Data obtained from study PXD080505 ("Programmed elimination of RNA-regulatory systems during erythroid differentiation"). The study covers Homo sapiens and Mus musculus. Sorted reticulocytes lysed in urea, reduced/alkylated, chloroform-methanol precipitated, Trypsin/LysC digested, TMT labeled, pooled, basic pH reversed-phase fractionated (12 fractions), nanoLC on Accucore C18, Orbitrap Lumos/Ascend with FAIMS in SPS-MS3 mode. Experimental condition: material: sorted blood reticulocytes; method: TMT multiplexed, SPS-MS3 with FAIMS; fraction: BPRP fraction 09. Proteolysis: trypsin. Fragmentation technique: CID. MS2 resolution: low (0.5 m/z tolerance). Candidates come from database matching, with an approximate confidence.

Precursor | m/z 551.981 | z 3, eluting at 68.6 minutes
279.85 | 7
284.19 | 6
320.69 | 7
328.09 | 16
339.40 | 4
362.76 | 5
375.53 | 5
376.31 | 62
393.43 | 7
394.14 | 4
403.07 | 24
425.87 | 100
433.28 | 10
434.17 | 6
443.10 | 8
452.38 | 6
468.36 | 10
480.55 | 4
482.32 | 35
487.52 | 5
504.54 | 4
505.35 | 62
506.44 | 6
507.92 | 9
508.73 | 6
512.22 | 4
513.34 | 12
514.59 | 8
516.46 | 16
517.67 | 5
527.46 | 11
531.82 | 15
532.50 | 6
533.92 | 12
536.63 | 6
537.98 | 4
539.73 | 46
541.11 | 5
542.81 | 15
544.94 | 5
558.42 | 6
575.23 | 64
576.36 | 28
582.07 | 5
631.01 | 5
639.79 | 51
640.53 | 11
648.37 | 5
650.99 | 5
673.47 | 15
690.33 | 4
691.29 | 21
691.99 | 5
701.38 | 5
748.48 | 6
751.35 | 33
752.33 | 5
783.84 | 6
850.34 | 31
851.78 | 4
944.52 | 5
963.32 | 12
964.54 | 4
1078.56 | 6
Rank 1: (+229.16)-C(+57.02)TFIVLDAEK(+229.16)
ID confidence: 0.99
Modified residues: a TMT 6/10/11-plex tag on the N-terminus, carbamidomethylation on C1 and a TMT 6/10/11-plex tag on K10
Molecular formula: C69[13C]8H126N14[15N]2O21S
Theoretical neutral mass: 1652.9213 Da
Stretches of unproven order: C1-I4
Peak annotations:
376.31	y1+
403.07	y5++
425.87	b5++
452.38	y6++
482.32	b6++
505.35	y2+
506.44	y2+ M+1
539.73	b7++
575.23	b8++
639.79	b9++
673.47	y4-H2O+
691.29	y4+
751.35	b4+
752.33	b4+ M+1
850.34	b5+
963.32	b6+
1078.56	b7+